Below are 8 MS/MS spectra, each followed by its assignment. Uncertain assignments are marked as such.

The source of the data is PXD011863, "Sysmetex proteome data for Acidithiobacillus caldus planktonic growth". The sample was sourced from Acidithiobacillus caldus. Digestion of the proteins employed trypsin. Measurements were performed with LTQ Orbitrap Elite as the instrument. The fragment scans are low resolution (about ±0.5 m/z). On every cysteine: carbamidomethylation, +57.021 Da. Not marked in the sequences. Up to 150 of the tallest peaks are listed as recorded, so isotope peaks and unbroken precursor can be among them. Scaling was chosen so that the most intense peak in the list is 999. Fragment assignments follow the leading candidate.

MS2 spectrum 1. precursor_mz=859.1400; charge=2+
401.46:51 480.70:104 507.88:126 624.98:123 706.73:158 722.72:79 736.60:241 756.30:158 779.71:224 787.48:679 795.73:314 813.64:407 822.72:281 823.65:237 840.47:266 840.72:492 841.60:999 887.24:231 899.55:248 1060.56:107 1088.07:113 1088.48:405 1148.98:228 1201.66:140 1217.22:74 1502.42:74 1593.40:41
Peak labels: no assignments
Candidate: unassigned

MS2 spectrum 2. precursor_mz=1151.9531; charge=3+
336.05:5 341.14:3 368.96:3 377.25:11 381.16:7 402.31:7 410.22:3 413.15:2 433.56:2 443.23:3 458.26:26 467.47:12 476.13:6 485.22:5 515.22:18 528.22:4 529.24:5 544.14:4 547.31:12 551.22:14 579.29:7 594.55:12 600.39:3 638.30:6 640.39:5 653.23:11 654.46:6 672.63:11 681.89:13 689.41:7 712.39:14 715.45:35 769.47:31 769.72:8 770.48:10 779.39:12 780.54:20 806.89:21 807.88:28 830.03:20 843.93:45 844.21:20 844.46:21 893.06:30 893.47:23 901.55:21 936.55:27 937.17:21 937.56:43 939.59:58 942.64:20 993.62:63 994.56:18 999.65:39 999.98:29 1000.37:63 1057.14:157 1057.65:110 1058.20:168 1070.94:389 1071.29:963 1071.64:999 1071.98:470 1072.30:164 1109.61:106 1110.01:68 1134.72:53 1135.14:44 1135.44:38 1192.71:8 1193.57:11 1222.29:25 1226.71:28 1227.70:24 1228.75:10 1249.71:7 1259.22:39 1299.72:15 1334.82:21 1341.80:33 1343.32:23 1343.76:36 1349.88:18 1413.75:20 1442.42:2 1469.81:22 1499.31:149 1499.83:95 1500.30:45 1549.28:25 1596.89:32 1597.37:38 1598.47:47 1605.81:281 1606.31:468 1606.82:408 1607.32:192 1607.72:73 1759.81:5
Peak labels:
m/z 458.26: y4
m/z 1341.80: y13
m/z 1469.81: y14
m/z 806.89: y23(3+)
m/z 1343.32: y26(2+)
m/z 1499.83: y29(2+)
m/z 1000.37: y29(3+)
m/z 769.47: b7
m/z 939.59: b9
m/z 893.06: b17(2+)
m/z 936.55: b18(2+)
m/z 1057.14: b20(2+)
m/z 1606.31: b31(2+)
m/z 1071.29: b31(3+)
m/z 1226.71: y12-18
m/z 1596.89: b31-18(2+)
m/z 1227.70: y12-18+i
Candidate: AVREALEAVPGVHRAEVSLKPSQATVQGDVDPK, 90%

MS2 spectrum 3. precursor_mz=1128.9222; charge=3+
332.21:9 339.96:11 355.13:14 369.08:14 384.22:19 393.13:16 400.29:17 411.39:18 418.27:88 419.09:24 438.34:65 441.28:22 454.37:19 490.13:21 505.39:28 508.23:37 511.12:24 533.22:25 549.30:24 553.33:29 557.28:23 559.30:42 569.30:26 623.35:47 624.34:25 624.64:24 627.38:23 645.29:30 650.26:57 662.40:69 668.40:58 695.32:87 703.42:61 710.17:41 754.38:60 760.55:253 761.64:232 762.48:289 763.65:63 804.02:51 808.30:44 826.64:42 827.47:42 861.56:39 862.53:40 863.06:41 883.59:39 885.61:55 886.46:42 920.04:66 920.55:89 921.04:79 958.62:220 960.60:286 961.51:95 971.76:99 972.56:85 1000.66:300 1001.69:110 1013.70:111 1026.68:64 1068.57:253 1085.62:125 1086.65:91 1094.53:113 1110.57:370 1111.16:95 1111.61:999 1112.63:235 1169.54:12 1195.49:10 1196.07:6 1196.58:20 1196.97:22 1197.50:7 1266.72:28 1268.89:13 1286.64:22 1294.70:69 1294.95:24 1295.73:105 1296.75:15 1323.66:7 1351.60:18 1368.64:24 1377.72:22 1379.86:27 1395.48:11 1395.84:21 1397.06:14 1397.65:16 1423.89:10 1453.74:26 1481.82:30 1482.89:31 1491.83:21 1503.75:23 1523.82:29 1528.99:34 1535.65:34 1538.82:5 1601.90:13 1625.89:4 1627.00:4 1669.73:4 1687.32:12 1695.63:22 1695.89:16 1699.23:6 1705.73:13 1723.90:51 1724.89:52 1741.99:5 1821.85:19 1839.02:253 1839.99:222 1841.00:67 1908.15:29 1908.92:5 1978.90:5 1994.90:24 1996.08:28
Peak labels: no assignments
Candidate: not identified

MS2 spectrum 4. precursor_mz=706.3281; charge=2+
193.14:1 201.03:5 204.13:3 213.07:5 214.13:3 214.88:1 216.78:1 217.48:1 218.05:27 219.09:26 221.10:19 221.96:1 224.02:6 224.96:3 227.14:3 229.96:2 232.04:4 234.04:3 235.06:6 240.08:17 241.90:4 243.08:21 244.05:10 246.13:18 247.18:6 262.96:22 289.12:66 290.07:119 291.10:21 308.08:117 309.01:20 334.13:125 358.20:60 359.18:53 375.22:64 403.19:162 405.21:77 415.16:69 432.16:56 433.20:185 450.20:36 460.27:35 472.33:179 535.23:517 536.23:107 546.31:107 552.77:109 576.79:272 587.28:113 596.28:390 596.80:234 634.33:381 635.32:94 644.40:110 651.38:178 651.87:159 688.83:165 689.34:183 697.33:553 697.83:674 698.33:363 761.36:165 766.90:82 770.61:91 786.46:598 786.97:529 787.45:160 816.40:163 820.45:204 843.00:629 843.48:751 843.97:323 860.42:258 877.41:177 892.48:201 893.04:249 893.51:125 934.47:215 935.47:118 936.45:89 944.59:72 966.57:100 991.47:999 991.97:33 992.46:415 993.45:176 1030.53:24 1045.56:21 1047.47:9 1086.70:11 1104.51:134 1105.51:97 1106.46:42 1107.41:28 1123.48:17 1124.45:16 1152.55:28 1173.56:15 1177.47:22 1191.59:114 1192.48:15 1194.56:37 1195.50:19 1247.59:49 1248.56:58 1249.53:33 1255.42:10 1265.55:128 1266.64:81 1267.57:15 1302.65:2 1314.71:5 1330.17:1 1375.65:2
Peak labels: no assignments
Candidate: no reliable match

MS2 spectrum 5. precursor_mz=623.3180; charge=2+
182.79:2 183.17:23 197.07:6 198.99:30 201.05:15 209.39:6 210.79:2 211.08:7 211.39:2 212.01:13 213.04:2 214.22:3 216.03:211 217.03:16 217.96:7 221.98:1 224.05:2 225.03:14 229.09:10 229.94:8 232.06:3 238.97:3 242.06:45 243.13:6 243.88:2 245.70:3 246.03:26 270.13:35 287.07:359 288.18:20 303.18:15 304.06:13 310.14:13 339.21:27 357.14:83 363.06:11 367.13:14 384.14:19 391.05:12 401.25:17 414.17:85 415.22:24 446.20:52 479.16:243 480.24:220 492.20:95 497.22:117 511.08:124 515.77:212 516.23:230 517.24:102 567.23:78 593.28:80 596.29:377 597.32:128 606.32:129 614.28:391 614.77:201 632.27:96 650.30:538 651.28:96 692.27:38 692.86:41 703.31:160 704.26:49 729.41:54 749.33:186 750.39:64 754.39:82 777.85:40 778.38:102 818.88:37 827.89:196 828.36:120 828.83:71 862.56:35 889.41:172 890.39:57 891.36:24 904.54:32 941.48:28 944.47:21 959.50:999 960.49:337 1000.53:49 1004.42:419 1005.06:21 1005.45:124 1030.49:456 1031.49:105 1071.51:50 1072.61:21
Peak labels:
m/z 492.20: y4
m/z 593.28: y5
m/z 650.30: y6
m/z 749.33: y7
m/z 959.50: y9
m/z 1030.49: y10
m/z 516.23: y10(2+)
m/z 216.03: b2
m/z 287.07: b3
m/z 497.22: b5
m/z 596.29: b6
m/z 754.39: b8
m/z 1071.51: b11
m/z 632.27: y6-18
m/z 941.48: y9-18
m/z 198.99: b2-17
m/z 270.13: b3-17
m/z 479.16: b5-18
m/z 614.28: precursor-18(2+)
m/z 597.32: b6+i
m/z 651.28: y6+i
m/z 750.39: y7+i
m/z 960.49: y9+i
m/z 1031.49: y10+i
m/z 1072.61: b11+i
Candidate: SQAPLVGTGMER, 98%

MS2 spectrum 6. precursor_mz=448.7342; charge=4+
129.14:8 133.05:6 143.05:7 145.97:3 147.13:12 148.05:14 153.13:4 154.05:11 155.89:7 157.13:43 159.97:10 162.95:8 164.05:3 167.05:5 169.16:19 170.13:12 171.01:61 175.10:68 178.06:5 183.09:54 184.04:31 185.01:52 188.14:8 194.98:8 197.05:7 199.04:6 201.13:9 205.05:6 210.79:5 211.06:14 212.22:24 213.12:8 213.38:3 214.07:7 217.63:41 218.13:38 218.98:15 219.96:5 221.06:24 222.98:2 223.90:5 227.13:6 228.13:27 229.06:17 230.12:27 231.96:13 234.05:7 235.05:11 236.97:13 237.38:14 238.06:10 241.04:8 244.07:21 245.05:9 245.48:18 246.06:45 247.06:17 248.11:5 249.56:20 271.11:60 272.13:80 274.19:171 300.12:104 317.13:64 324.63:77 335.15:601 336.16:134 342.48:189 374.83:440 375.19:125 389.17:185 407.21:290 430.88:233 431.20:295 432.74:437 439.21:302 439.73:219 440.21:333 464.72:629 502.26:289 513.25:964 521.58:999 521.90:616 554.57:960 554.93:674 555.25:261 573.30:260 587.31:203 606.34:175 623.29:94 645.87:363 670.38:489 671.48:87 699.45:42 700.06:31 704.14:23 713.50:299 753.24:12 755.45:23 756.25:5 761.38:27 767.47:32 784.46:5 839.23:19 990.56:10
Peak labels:
m/z 175.10: y1
m/z 274.19: y2
m/z 389.17: y3
m/z 502.26: y4
m/z 573.30: y5
m/z 670.38: y6
m/z 767.47: y7
m/z 432.74: y8(2+)
m/z 464.72: b9(2+)
m/z 513.25: b10(2+)
m/z 342.48: b10(3+)
m/z 374.83: b11(3+)
m/z 407.21: b12(3+)
m/z 645.87: b13(2+)
m/z 431.20: b13(3+)
m/z 157.13: y1-18
m/z 555.25: y5-18
m/z 671.48: y6+i
Candidate: GHHAPEDLAPPPAIDVR, 99%

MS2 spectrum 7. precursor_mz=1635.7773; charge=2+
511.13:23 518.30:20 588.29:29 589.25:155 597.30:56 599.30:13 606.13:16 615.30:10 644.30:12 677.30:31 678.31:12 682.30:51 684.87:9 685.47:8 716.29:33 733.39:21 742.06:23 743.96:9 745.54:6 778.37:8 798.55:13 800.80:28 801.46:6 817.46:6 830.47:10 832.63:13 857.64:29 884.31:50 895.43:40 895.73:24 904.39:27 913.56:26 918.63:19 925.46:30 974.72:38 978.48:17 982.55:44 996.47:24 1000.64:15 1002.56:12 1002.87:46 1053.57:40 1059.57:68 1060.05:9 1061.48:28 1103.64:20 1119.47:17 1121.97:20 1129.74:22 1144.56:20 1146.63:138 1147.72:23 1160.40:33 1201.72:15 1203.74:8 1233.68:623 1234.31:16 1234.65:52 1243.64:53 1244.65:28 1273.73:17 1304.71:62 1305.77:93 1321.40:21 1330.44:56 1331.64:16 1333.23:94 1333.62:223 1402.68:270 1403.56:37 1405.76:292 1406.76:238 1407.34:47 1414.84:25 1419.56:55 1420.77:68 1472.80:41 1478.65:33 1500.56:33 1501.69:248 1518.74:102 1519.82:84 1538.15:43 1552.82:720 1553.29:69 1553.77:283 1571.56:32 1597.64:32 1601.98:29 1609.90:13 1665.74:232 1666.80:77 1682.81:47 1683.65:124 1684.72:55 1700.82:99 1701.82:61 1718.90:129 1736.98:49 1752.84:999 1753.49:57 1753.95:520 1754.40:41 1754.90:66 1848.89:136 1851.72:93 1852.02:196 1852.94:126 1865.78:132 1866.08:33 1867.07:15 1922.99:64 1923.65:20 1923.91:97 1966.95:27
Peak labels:
m/z 1059.57: y10
m/z 1146.63: y11
m/z 1233.68: y12
m/z 1304.71: y13
m/z 1405.76: y14
m/z 1552.82: y15
m/z 1665.74: y16
m/z 1752.84: y17
m/z 1852.02: y18
m/z 1922.99: y19
m/z 1333.62: y26(2+)
m/z 1419.56: b13
m/z 1518.74: b14
m/z 1718.90: b16
m/z 1866.08: b17
m/z 1966.95: b18
m/z 913.56: y8-18
m/z 518.30: b4-17
m/z 589.25: b5-17
m/z 904.39: b8-17
m/z 1402.68: b13-17
m/z 1501.69: b14-17
m/z 1700.82: b16-18
m/z 1848.89: b17-17
m/z 1147.72: y11+i
m/z 1403.56: b13-17+i
m/z 1406.76: y14+i
m/z 1519.82: b14+i
m/z 1666.80: y16+i
m/z 1852.94: y18+i
m/z 1867.07: b17+i
Candidate: QDQYAPMSVAEQAVSLFTASSGALDDVEVNK, 90%

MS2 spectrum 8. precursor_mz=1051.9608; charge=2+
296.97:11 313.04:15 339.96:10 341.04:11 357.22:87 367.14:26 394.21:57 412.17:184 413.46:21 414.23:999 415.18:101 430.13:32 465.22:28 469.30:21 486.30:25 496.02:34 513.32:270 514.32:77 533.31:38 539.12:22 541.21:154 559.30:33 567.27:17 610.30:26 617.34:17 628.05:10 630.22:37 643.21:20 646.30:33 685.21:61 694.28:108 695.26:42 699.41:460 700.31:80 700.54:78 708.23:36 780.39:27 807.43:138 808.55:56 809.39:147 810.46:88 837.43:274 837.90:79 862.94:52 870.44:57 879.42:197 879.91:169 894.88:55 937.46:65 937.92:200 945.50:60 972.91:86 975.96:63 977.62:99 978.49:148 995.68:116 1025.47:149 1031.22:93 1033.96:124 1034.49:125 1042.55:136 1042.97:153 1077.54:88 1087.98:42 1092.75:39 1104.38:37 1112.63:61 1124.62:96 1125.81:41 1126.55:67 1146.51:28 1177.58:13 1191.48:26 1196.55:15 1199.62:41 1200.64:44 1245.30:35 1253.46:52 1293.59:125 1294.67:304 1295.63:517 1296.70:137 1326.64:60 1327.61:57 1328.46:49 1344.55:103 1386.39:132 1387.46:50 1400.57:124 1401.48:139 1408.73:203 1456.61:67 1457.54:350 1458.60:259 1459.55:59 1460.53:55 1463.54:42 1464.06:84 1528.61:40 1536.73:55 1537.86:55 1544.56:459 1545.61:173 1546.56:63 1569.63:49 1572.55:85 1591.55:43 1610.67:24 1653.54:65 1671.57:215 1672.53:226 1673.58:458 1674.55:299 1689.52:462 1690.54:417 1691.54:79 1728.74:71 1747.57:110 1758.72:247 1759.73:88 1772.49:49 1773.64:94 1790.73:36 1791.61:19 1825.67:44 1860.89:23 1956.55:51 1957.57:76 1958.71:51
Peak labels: no assignments
Candidate: no reliable match